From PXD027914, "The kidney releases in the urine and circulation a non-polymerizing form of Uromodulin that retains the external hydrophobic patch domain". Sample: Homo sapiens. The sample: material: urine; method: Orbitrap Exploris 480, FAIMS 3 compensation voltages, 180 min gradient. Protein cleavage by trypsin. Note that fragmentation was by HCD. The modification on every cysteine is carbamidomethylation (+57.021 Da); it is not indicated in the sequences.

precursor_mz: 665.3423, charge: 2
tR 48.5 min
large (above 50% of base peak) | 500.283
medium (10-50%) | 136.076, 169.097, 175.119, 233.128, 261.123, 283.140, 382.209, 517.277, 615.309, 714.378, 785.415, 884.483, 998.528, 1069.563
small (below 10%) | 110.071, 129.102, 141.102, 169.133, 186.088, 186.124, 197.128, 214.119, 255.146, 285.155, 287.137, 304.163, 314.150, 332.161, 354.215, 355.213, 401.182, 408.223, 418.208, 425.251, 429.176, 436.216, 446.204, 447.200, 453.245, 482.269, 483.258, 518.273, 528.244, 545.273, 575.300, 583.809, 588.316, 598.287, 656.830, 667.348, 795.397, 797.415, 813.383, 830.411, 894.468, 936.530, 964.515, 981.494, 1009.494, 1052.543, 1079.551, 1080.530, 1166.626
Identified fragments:
175.119  y1 +R
304.163  y2 +E
500.283  y4 +PV
615.309  y5 +D
714.378  y6 +V
785.415  y7 +A
884.483  y8 +V
998.528  y9 +N
1069.563  y10 +A
1166.626  y11 +P
583.809  y11(2+)
261.123  b2 +YP
332.161  b3 +A
446.204  b4 +N
545.273  b5 +V
830.411  b8 +AVD
287.137  y2-NH3
482.269  y4-H2O
483.258  y4-NH3
981.494  y9-NH3
1052.543  y10-NH3
575.300  y11-NH3(2+)
314.150  b3-H2O
429.176  b4-NH3
528.244  b5-NH3
813.383  b8-NH3
1009.494  b10-NH3
233.128  a2
418.208  a4
517.277  a5
656.830  prec-NH3(2+)
141.102  int PA-CO
169.097  int PA
169.133  int PV-CO
186.088  int AN
186.124  int NV-CO
197.128  int PV
214.119  int NV
283.140  int PAN
285.155  int ANV
382.209  int PANV
453.245  int PANVA
136.076  immonium Y
Interpretation: YPANVAVDPVER (prob. 99%)
Calculated mass: 1328.6725 Da; Precursor error: -1.8 ppm; Explained intensity: 90%; Bond coverage: 10 of 11; Taxon: Homo sapiens; Residues whose order the peaks leave open: P9-V10